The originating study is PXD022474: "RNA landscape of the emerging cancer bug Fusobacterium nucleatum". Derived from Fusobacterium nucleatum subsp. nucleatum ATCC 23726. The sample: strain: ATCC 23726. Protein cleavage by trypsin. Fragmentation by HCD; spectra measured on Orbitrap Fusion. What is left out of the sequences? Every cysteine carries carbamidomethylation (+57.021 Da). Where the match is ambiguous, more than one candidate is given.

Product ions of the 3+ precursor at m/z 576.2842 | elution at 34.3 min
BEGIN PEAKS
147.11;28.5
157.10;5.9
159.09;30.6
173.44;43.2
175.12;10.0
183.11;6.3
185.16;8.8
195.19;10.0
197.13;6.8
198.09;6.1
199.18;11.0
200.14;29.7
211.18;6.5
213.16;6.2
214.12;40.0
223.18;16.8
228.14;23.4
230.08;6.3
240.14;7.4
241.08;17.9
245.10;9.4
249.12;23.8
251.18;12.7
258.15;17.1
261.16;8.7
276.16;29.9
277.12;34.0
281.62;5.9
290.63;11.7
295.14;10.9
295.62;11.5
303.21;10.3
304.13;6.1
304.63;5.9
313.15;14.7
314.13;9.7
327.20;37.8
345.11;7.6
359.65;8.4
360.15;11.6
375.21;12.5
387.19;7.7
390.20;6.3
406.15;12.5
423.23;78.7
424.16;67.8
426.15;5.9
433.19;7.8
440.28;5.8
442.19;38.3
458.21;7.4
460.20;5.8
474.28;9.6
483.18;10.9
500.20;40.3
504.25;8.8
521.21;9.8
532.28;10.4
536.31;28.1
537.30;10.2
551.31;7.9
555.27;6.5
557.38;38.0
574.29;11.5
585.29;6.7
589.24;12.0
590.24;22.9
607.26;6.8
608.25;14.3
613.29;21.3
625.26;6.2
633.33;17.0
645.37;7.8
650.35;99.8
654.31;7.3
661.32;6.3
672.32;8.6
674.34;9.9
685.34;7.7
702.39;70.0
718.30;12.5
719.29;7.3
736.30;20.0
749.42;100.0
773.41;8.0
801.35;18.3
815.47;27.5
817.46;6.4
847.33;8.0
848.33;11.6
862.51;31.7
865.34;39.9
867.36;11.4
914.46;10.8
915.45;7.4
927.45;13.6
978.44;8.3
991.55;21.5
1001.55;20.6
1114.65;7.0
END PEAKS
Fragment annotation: y1 +K (147.11); y2 +E (276.16); y3 +F (423.23); y4 +I (536.31); y5 +N (650.35); y6 +V (749.42); y6(2+) (375.21); y7 +L (862.51); y8 +E (991.55); b2 +FE (277.12); b3 +M[+15.9949] (424.16); b4 +P (521.21); b5 +S (608.25); b6 +Q (736.30); b7 +E (865.34); b8 +L (978.44); y2-H2O (258.15); y5-NH3 (633.33); y9-H2O(2+) (551.31); b3-H2O (406.15); b5-H2O (590.24); b6-H2O (718.30); b7-H2O (847.33); b7-NH3 (848.33); a2 (249.12); int(LV-CO) (185.16); int(NI-CO) (200.14); int(LV) (213.16); int(VN) (214.12); int(NI) (228.14); int(M[+15.9949]P) (245.10); int(IF) (261.16); int(PSQ) (313.15); int(LVN) (327.20); int(IFE) (390.20); int(PSQE) (442.19); int(VNIF) (474.28); int(NIFE) (504.25)
Best candidate: FEM[+15.9949]PSQELVNIFEK 99%
PTMs: oxidation on M3 | Calculated mass: 1725.8284 Da | Bond coverage: 12 of 13 | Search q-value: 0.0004 | Protein: DNA polymerase III, beta subunit (dnaN, D5RFT5) | Protein positions: 132-145 | Organism: Fusobacterium nucleatum | Neutral mass: 1725.831 Da | Residues whose order the peaks leave open: F1-E2